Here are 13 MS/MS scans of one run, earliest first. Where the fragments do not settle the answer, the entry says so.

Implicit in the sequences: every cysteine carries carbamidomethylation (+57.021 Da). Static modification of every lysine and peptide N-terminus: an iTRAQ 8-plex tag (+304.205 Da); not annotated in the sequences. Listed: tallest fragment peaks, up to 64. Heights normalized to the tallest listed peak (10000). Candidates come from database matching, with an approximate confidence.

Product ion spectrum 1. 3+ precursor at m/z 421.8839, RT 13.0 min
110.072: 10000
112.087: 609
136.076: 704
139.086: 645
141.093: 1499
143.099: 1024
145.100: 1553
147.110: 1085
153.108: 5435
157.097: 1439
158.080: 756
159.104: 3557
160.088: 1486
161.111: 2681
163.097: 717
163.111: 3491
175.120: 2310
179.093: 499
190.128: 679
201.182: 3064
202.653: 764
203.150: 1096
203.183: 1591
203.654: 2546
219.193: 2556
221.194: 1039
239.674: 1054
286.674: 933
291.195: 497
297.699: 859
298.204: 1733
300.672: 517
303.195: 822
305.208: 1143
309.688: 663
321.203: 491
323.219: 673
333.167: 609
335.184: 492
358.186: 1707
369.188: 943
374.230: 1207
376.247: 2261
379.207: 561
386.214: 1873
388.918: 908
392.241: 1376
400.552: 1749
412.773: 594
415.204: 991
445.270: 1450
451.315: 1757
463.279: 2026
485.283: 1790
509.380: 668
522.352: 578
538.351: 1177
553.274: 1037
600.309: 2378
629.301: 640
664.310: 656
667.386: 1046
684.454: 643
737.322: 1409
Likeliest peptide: ASHDNIM[Oxidation]R
Conf.: likely
Other possibilities: none
Matched peaks: 110.072 [imm(H)], 112.087 [imm(R-NH3)], 175.120 [y1], 300.672 [b3++], 305.208 [whole tag], 358.186 [b4++], 376.247 [b1], 400.552 [parent-CH4SO+++], 415.204 [b5++], 445.270 [b2-H2O], 463.279 [b2], 485.283 [y4-CH4SO], 600.309 [y5-CH4SO], 664.310 [y5]

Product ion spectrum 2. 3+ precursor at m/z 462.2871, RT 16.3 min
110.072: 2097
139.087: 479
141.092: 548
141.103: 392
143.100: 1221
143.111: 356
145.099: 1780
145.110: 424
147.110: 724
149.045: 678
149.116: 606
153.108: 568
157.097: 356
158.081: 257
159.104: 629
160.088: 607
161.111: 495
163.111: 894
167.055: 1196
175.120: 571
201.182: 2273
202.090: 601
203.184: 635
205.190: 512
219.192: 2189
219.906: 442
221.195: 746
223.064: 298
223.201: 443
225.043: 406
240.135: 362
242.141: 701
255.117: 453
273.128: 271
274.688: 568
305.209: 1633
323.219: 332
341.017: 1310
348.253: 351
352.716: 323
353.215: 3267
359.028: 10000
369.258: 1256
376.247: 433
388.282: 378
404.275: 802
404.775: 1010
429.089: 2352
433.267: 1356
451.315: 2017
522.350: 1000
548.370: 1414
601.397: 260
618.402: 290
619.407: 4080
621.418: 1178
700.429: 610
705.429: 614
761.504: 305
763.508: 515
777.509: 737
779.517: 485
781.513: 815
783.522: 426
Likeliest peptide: QPVAHPK
Conf.: toss-up
Other possibilities: none
Matched peaks: 110.072 [imm(H)], 274.688 [y2++], 305.209 [whole tag], 433.267 [b1], 451.315 [y1], 548.370 [y2], 601.397 [a3], 700.429 [b4]

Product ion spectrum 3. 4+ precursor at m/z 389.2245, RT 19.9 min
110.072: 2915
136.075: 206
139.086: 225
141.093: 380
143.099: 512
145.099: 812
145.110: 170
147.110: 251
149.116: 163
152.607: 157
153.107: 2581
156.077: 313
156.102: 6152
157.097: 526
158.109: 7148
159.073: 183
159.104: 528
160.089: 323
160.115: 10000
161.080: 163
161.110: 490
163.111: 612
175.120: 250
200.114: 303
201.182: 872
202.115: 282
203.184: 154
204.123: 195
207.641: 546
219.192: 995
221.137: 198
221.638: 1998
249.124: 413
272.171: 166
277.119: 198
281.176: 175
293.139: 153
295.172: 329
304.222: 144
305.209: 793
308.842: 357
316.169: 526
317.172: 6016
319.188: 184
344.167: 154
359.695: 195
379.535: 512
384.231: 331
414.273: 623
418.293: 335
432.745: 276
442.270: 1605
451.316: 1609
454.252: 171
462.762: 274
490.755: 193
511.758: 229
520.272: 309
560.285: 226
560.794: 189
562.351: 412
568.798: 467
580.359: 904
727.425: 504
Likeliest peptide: LPDEGRPGRPR
Conf.: long shot
Other possibilities: none
Matched peaks: 175.120 [y1], 272.171 [y2], 308.842 [y8+++], 379.535 [y10+++], 418.293 [b1], 454.252 [y8-NH3++], 462.762 [y8++], 511.758 [y9-NH3++], 520.272 [y9++], 560.285 [y10-NH3++], 568.798 [y10++]

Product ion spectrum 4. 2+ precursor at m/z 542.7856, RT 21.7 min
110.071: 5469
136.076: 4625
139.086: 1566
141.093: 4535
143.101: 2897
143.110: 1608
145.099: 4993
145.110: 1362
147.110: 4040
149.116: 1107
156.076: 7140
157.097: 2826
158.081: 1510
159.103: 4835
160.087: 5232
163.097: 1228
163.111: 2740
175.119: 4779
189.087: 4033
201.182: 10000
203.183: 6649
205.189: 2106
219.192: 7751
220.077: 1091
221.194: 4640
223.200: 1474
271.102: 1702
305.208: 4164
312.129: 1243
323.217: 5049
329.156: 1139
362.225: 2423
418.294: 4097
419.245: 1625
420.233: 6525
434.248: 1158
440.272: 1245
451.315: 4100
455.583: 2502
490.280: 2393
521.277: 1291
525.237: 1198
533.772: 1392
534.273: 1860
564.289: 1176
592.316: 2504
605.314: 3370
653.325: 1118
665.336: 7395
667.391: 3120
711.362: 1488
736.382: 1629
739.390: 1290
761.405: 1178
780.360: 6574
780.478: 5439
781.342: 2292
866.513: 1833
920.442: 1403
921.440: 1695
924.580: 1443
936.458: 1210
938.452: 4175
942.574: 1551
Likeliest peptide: DTAFGNR
Conf.: very likely
Other possibilities: none
Modifications: only the fixed ones
Bond coverage: 5 of 6
Matched peaks: 175.119 [y1], 329.156 [y3-NH3], 420.233 [b1], 534.273 [parent-NH3++], 564.289 [y5], 592.316 [b3], 665.336 [y6], 739.390 [b4]

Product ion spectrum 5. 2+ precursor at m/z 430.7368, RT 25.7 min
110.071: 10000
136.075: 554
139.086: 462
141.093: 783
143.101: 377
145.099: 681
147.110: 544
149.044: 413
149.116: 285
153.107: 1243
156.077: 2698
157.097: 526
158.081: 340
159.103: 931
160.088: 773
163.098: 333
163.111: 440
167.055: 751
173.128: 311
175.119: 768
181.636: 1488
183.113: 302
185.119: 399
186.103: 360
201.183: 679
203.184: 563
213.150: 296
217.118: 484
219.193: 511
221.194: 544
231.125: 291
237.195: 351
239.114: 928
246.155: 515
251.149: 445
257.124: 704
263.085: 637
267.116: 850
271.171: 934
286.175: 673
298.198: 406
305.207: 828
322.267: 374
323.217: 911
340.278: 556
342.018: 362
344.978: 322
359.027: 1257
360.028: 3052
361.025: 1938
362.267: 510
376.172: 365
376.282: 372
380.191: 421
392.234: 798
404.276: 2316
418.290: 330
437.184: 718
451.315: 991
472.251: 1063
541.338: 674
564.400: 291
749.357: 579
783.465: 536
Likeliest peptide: no reliable match

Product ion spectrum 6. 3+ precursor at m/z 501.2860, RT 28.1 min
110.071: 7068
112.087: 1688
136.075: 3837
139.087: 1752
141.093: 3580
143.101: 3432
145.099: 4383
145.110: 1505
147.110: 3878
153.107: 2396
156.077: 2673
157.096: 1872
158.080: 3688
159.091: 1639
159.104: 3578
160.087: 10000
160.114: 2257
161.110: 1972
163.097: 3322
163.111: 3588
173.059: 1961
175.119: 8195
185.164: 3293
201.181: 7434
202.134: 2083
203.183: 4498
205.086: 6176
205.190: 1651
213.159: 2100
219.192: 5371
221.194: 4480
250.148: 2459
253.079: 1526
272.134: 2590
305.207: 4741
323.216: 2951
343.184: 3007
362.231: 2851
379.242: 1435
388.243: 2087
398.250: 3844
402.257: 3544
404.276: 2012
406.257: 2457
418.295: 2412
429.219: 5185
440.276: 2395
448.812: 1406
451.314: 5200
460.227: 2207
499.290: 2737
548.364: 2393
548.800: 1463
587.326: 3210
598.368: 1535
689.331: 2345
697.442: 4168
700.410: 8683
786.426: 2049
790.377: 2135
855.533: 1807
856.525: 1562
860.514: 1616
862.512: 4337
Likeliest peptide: none found

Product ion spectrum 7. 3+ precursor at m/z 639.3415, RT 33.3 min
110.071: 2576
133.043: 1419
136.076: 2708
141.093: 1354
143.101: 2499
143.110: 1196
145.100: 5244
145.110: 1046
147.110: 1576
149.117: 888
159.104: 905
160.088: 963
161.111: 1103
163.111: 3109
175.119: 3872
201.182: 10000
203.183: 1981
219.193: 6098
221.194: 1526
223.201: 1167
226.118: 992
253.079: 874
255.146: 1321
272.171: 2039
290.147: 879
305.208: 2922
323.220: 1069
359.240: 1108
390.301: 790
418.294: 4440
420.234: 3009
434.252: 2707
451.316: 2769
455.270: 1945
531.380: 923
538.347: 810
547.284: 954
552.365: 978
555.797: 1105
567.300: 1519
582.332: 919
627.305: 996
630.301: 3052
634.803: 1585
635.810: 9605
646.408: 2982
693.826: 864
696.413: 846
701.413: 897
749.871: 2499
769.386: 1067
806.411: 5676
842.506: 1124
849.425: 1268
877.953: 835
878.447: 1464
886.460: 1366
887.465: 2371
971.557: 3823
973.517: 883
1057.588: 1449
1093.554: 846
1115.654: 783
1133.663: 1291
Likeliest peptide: ILDCPQVRPTCPR
Conf.: very likely
Other possibilities: none
Modifications: only the fixed ones
Bond coverage: 7 of 12
Matched peaks: 133.043 [imm(C(cam))], 175.119 [y1], 255.146 [y2-NH3], 272.171 [y2], 390.301 [a1], 418.294 [b1], 531.380 [b2], 547.284 [y9-NH3++], 555.797 [y9++], 630.301 [y5], 635.810 [y10++], 646.408 [b3], 749.871 [y12++], 769.386 [y6-NH3], 1093.554 [y9-NH3]

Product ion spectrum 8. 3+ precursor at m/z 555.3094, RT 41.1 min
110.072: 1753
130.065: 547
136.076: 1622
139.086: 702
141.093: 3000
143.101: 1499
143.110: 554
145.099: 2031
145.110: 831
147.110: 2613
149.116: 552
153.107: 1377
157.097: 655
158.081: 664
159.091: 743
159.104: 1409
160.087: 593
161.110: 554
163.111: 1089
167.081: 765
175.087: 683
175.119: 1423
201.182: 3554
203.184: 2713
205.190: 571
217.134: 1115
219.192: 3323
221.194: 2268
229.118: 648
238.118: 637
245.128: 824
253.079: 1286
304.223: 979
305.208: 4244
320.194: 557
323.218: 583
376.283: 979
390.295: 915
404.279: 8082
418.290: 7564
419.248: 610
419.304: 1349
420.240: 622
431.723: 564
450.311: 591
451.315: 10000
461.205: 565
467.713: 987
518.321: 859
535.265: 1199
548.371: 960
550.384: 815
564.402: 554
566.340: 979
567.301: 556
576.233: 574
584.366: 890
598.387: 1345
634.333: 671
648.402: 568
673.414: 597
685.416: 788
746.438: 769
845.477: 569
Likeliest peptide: VPFTDDSFK
Conf.: likely
Other possibilities: none
Matched peaks: 376.283 [a1], 404.279 [b1], 451.315 [y1], 598.387 [y2], 648.402 [b3], 685.416 [y3]

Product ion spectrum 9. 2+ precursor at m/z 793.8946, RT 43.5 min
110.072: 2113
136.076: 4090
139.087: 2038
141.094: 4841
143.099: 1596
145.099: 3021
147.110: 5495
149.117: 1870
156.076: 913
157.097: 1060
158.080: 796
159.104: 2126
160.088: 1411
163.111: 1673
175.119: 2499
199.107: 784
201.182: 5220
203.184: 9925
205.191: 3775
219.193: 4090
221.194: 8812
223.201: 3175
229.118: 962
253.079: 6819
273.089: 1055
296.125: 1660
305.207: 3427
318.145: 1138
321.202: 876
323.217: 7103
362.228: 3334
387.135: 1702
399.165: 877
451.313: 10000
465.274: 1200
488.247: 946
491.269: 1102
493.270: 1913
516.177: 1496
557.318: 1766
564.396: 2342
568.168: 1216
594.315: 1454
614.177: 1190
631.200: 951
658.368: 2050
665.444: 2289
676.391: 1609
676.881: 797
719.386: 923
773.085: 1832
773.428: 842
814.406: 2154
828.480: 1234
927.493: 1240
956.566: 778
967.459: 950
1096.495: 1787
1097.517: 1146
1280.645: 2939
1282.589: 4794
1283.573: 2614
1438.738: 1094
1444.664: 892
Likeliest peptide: WEEFAESQTR
Conf.: toss-up
Other possibilities: none
Matched peaks: 175.119 [y1], 967.459 [y8], 1096.495 [y9]

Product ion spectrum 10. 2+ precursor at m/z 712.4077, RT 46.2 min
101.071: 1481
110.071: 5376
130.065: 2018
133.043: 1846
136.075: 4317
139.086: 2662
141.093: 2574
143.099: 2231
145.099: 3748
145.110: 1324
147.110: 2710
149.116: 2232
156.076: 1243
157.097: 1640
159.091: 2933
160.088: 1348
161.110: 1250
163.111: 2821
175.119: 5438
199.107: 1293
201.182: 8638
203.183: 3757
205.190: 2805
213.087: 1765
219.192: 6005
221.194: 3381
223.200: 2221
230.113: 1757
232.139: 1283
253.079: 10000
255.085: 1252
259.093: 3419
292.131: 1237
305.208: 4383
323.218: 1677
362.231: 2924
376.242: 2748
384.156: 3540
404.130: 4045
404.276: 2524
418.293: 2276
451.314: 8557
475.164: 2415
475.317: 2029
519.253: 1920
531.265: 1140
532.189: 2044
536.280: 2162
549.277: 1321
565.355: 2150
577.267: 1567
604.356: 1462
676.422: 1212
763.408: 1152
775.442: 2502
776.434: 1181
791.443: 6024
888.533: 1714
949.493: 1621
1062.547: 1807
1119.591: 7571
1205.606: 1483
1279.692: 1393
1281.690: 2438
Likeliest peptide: GLWNIPTYR
Conf.: likely
Other possibilities: none
Matched peaks: 136.075 [imm(Y)], 159.091 [imm(W)], 175.119 [y1], 362.231 [b1], 475.317 [b2], 519.253 [y4-NH3], 536.280 [y4], 763.408 [y6], 775.442 [b4], 888.533 [b5], 949.493 [y7]

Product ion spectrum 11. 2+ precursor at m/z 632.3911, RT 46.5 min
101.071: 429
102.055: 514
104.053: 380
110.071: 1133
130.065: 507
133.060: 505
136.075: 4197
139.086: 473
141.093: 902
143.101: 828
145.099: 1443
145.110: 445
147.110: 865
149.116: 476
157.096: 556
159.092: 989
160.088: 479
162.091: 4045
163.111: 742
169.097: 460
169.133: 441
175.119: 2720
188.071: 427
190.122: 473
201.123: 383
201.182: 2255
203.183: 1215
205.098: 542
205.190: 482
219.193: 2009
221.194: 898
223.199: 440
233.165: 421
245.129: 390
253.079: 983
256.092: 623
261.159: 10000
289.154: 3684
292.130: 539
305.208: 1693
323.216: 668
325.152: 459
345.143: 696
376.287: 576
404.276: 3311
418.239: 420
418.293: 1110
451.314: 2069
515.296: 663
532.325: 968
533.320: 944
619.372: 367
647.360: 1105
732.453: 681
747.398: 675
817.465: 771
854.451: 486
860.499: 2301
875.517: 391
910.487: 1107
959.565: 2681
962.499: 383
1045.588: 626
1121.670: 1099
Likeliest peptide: VGTGLPFIR
Conf.: likely
Other possibilities: none
Matched peaks: 175.119 [y1], 376.287 [a1], 515.296 [y4-NH3], 532.325 [y4], 619.372 [b4], 732.453 [b5], 860.499 [y8]

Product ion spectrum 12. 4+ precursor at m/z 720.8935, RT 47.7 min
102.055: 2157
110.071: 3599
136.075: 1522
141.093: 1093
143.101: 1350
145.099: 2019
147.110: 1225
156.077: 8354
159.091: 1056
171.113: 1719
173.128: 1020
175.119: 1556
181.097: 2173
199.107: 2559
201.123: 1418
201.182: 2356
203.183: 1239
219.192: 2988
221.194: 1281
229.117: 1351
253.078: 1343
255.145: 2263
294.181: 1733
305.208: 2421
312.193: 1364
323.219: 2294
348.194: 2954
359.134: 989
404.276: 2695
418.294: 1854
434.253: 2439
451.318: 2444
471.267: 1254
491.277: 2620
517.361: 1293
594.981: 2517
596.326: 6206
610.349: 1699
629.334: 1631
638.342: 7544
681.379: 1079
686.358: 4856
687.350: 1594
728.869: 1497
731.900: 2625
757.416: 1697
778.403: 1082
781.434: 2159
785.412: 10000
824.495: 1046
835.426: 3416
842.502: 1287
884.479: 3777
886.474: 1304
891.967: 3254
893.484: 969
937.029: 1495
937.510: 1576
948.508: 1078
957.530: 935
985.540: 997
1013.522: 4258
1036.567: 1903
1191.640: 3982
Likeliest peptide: WCDEKEVNLIVTVGGTGAAPR
Conf.: near certain
Other possibilities: none
Modifications: only the fixed ones
Bond coverage: 10 of 20
Matched peaks: 102.055 [imm(E)], 159.091 [imm(W)], 175.119 [y1], 255.145 [y2-NH3], 471.267 [y5], 629.334 [y7], 686.358 [y8], 728.869 [b6++], 778.403 [b7++], 835.426 [b8++], 886.474 [y10], 891.967 [b9++], 948.508 [b10++], 985.540 [y11]

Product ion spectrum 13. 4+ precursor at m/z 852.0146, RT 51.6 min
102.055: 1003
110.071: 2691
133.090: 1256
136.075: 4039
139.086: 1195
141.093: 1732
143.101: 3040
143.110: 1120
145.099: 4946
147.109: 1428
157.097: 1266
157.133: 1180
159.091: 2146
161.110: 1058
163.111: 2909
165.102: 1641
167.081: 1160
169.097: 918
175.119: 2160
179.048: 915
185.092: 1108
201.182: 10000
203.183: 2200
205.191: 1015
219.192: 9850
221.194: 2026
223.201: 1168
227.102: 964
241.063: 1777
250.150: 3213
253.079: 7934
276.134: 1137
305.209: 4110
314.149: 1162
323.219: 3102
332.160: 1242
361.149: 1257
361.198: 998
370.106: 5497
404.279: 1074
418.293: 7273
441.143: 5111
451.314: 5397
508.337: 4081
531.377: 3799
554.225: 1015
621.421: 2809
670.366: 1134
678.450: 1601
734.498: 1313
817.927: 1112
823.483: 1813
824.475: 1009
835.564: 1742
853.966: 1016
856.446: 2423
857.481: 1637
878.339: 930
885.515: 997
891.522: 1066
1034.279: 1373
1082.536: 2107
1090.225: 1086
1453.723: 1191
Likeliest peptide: IIFPTDKDEDKELITIIGK
Conf.: very likely
Other possibilities: none
Modifications: only the fixed ones
Bond coverage: 8 of 18
Matched peaks: 102.055 [imm(E)], 305.209 [whole tag], 418.293 [b1], 451.314 [y1], 508.337 [y2], 531.377 [b2], 621.421 [y3], 678.450 [b3], 734.498 [y4], 835.564 [y5], 857.481 [b14+++]

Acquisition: Sample organism: Penaeus vannamei. Experimental condition: material: hepatopancreas; treatment: white spot syndrome virus infection; time: 12 h post infection. Cleaved with trypsin. The experiment used Q Exactive HF as its mass spectrometer.